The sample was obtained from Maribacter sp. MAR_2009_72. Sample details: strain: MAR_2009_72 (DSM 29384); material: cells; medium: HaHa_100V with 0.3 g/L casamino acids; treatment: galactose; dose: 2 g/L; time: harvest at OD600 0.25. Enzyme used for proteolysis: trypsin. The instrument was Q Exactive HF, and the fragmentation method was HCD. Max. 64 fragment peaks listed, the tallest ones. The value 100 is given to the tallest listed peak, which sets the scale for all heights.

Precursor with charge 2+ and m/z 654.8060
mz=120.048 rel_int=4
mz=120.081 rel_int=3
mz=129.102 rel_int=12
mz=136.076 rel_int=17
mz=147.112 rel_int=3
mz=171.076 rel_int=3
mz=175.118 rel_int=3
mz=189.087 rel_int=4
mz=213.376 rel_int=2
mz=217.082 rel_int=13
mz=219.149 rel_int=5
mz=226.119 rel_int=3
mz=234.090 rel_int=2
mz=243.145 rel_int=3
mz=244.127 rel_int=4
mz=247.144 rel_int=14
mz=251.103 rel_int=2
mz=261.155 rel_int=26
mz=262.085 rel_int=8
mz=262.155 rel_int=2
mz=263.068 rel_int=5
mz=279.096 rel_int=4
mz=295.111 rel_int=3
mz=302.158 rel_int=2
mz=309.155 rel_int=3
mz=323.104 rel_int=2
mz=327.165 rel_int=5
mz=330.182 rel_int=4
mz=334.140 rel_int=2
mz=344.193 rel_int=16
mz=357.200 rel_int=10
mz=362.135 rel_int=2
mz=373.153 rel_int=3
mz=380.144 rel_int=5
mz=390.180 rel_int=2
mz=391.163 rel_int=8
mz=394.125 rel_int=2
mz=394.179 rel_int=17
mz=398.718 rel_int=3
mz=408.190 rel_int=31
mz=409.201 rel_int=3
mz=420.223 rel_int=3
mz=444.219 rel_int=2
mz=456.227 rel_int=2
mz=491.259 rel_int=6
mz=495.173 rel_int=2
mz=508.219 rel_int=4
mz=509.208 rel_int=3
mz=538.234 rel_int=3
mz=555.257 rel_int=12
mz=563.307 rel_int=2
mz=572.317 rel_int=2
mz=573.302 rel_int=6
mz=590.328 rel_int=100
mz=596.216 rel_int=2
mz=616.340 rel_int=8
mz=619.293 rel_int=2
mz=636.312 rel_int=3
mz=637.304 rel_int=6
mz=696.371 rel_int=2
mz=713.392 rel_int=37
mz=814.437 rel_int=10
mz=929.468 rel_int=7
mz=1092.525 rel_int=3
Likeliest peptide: TDYDTPPVSASR, probability 99%
Modified residues: none; Molecular formula: C55H85N15O22; Share of listed intensity explained: 28%; Bond coverage: 8 of 11; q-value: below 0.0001; Order not shown by the fragments: T1-D2, P7-V8, S9-A10
Peak annotations: 175.118 = y1 +R, 262.155 = y2 +S, 420.223 = y4 +SA, 616.340 = y6 +PV, 713.392 = y7 +P, 357.200 = y7(2+), 814.437 = y8 +T, 929.468 = y9 +D, 1092.525 = y10 +Y, 217.082 = b2 +TD, 380.144 = b3 +Y, 495.173 = b4 +D, 596.216 = b5 +T, 696.371 = y7-NH3, 398.718 = y8-H2O(2+), 456.227 = y9-H2O(2+), 362.135 = b3-H2O, 189.087 = a2, 394.125 = int DYD, 136.076 = Y immonium